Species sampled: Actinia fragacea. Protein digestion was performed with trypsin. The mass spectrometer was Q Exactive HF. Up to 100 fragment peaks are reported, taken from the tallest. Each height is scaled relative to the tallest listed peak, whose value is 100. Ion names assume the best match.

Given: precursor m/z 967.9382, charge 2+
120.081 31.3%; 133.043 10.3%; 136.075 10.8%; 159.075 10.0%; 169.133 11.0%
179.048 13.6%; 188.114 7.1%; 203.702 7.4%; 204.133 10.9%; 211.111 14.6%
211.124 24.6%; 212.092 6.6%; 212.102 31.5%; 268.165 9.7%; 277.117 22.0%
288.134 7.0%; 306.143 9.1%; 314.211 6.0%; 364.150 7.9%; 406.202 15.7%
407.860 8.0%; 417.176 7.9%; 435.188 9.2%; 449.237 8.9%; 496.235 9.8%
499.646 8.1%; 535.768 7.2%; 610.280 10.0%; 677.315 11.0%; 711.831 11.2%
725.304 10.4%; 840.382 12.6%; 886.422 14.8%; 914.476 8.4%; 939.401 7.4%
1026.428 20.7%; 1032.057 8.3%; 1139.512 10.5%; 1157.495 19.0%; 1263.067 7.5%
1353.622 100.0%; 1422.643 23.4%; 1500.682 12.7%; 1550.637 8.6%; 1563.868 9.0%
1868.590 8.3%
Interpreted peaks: none made
Peptide matches: none found